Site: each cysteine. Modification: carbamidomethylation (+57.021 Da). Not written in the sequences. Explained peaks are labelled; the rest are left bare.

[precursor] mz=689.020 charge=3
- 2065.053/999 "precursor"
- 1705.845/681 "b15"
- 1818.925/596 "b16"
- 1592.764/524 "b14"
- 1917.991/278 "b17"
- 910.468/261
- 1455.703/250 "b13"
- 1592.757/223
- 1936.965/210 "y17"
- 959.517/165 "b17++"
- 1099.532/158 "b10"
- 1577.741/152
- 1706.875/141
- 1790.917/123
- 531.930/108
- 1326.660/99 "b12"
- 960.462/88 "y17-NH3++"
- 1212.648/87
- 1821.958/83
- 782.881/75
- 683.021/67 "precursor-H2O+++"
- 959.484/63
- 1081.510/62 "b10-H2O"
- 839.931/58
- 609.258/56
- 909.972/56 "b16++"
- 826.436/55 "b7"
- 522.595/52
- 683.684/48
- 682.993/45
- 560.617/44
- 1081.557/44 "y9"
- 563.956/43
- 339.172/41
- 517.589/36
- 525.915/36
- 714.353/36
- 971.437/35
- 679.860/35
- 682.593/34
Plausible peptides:
  KPERSDLSADINEHLIVE (very high, 99%)
Mods: none
Theoretical neutral mass: 2064.0487 Da
Matched intensity: 69%
Bonds covered: 10 of 17
From protein: Small ribosomal subunit protein uS4 (rpsD, P0A7W0)
Taxon: Escherichia coli
Precursor neutral mass: 2064.038 Da
Stretches of unproven order: P2-L7, S8-A9, I11-N12

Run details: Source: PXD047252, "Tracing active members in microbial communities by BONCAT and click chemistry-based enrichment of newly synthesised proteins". The study covers Saccharomyces cerevisiae and Escherichia coli str. K-12 substr. W3110. The sample: extract: newly synthesised protein eluate (amino acid-blocked streptavidin beads). Digest: trypsin. Mass spectrometer: Bruker Daltonics timsTOF series.